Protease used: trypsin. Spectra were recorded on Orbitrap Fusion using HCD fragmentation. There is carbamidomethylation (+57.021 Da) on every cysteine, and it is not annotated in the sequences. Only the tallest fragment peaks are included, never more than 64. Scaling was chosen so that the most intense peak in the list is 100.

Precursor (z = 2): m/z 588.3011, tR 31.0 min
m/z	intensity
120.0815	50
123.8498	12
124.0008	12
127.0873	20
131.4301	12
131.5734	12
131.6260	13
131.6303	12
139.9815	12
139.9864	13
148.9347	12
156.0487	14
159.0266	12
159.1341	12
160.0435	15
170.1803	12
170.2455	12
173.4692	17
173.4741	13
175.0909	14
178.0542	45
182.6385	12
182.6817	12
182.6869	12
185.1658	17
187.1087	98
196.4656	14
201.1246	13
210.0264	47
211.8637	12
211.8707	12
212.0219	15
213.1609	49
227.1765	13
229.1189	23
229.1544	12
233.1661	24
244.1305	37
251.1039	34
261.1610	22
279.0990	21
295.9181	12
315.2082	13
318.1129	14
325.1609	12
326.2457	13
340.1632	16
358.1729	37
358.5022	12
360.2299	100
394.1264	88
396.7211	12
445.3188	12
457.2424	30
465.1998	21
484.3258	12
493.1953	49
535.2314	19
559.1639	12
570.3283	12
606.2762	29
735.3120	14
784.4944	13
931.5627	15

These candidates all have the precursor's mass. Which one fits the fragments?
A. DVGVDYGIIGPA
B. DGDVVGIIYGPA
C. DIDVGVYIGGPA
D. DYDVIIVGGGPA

Select D (DYDVIIVGGGPA).

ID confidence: almost certain, 99%
Peak assignments:
187.1087 → y2
244.1305 → y3
358.1729 → y5
457.2424 → y6
570.3283 → y7
279.0990 → b2
394.1264 → b3
493.1953 → b4
606.2762 → b5
251.1039 → a2
465.1998 → a4
326.2457 → internal-VII